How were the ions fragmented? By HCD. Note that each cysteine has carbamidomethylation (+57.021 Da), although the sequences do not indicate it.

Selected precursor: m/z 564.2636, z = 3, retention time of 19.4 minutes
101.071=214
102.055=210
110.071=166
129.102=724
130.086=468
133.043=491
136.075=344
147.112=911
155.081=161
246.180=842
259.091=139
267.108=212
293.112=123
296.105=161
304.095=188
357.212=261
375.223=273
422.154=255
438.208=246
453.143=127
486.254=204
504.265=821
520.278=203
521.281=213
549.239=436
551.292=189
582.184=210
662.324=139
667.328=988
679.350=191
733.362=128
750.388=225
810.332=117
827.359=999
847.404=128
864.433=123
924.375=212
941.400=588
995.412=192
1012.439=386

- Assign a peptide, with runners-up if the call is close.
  {"(+43.01)-KHELQANCYEEVK": 0.99}

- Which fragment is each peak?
  147.112 y1
246.180 y2
375.223 y3
504.265 y4
667.328 y5
827.359 y6
941.400 y7
1012.439 y8
438.208 b3
551.292 b4
679.350 b5
750.388 b6
864.433 b7
129.102 y1-H2O
130.086 y1-NH3
357.212 y3-H2O
486.254 y4-H2O
810.332 y6-NH3
924.375 y7-NH3
995.412 y8-NH3
662.324 b5-NH3
733.362 b6-NH3
847.404 b7-NH3
259.091 EE internal
267.108 HE internal
293.112 YE internal
422.154 YEE internal
453.143 CYE internal
582.184 CYEE internal
101.071 Imm-Q
102.055 Imm-E
110.071 Imm-H
133.043 Imm-C(cam)
136.075 Imm-Y